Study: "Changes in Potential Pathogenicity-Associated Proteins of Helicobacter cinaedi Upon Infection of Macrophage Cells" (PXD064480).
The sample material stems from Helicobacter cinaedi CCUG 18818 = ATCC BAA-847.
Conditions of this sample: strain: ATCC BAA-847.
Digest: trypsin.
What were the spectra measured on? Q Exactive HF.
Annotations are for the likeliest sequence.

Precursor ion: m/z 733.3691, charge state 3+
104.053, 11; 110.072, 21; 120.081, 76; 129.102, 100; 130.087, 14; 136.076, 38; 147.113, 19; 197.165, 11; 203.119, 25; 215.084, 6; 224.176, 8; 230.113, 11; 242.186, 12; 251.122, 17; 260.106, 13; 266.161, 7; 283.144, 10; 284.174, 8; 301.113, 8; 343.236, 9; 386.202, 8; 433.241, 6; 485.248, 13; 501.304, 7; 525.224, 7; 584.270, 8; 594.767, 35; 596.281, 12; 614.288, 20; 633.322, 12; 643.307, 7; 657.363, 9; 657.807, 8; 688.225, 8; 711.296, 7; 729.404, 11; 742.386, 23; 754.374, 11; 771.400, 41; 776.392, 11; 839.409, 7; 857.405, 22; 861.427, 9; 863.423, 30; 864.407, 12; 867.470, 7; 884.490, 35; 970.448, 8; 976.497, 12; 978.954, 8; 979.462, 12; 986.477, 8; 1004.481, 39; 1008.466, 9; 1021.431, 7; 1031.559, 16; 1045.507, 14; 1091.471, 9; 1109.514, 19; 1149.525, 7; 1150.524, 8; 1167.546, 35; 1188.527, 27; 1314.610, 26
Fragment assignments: 110.072 = Imm-H | 120.081 = Imm-F | 129.102 = y1-18 | 130.087 = y1-17 | 136.076 = Imm-Y | 147.113 = y1 | 224.176 = b2-18 | 230.113 = internal-TQ | 242.186 = b2 | 266.161 = y2-18 | 284.174 = y2 | 301.113 = internal-GEN | 343.236 = b3 | 386.202 = b7^2 | 485.248 = y4 | 584.270 = y9^2 | 596.281 = y5-18 | 614.288 = y5 | 657.363 = b6 | 657.807 = y10^2 | 742.386 = y6 | 754.374 = b7-17 | 771.400 = b7 | 839.409 = y7-18 | 857.405 = y7 | 864.407 = y14^2 | 867.470 = b8-17 | 884.490 = b8 | 970.448 = y16-17^2 | 978.954 = y16^2 | 979.462 = y16^2 M+1 | 986.477 = y8-18 | 1004.481 = y8 | 1031.559 = b9 | 1149.525 = y9-18 | 1150.524 = y9-17 | 1167.546 = y9 | 1314.610 = y10
Best hit: KLTQGENIFYFDKENSHK (confident, 99%)
Theoretical neutral mass: 2197.0804 Da; Error: +2.3 ppm; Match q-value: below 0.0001; Taxon: Helicobacter cinaedi; Precursor neutral mass: 2197.085 Da